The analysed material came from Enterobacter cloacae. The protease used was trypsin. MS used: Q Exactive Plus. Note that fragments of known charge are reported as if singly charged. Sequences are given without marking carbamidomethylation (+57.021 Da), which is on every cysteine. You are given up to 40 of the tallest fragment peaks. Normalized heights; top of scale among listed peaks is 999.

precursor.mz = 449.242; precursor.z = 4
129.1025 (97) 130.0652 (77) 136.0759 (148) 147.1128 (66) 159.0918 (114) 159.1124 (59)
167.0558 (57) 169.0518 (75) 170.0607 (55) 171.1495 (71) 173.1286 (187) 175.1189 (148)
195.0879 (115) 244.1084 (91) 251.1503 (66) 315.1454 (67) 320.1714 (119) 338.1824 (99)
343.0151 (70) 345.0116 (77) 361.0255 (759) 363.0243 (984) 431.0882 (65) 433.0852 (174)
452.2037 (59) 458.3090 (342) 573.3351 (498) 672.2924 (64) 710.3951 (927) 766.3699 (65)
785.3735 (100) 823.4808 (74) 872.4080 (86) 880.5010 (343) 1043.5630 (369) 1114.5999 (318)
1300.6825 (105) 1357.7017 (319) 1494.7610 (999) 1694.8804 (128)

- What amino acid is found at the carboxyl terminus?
  Arginine (R).

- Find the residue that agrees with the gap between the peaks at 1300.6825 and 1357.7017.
  Observed 57.0192, residue mass 57.0215, matched to glycine (G).

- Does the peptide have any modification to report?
  No reportable modification.

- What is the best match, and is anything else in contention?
    VSIHGWAYGIHDGLLR 0.99

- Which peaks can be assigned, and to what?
  y1 175.1189
y4 458.3090
y5 573.3351
y6 710.3951
y7 823.4808
y8 880.5010
y9 1043.5630
y10 1114.5999
y11 1300.6825
y12 1357.7017
y13 1494.7610
y15 1694.8804
a2 159.1124
internal-HG 195.0879
internal-GW 244.1084
internal-IH 251.1503
internal-GWA 315.1454
internal-SIH-H2O 320.1714
internal-SIH 338.1824
internal-HGWA 452.2037
imm Y 136.0759
imm W 159.0918

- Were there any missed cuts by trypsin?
  Missed cleavages: none.

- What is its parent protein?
  Carbonic anhydrase (TUM16652_20960, A0ABD0BT07), residues 174 to 189 (other genes whose proteins hold it: 3).

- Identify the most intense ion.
  m/z 1494.7610 corresponds to y13, i.e. the last 13 residues (HGWAYGIHDGLLR), charge 1+.

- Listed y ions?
  y1, y4, y5, y6, y7, y8, y9, y10, y11, y12, y13 and y15.